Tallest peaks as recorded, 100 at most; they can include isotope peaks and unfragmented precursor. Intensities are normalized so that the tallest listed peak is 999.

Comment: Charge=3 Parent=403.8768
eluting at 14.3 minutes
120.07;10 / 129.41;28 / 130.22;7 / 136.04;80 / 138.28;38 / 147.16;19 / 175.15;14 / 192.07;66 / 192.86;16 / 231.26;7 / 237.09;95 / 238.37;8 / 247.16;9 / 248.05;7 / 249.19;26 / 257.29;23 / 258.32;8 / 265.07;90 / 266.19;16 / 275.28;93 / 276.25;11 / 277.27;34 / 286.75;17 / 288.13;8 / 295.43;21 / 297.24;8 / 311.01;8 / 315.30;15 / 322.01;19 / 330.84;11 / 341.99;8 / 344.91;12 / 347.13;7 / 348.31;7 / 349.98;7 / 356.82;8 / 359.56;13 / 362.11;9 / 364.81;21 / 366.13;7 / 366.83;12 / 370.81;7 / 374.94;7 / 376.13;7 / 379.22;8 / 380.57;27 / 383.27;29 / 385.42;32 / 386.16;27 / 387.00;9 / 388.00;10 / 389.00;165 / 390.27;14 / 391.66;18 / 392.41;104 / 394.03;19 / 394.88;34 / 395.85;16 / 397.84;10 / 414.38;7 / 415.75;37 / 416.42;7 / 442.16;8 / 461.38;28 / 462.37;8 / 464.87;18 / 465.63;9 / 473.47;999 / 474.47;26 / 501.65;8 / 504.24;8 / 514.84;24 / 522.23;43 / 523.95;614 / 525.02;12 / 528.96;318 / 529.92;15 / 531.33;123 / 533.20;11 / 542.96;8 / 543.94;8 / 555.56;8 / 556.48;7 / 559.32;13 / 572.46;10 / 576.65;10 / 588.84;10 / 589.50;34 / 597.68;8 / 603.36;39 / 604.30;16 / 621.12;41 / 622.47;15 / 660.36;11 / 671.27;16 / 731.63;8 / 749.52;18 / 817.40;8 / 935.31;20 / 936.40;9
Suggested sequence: YTDAAVQADKK, 99%
Formula: C52H84N14O19
Monoisotopic mass: 1208.6037 Da
Precursor mass error: +4.0 ppm
Explained intensity: 57%
From protein: Glucose-regulated protein 78, putative (Tb11.02.5450, Q384Q5)
Protein's organism: Trypanosoma brucei
Stretches of unproven order: A8-D9
Assigned peaks: 136.04 immonium Y; 138.28 y2^2; 237.09 a2; 257.29 y2-H2O; 265.07 b2; 275.28 y2; 295.43 y5^2; 380.57 y7^2; 415.75 y8^2; 461.38 y4; 462.37 y4 isotope; 473.47 y9^2; 514.84 y10-H2O^2; 522.23 b5; 523.95 y10^2; 589.50 y5; 603.36 b6-H2O; 604.30 b6-H2O isotope; 935.31 b9; 936.40 b9 isotope

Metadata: The sample was sourced from Trypanosoma brucei. Sample conditions: material: cell lysate; treatment: affinity pull-down with TbUMSBP2 bait; extract: high-salt eluate, SDS-PAGE gel band, tryptic digest. Proteolysis was carried out with trypsin. How were the spectra acquired? On LTQ Orbitrap, using CID. Fragment tolerance: 0.5 m/z.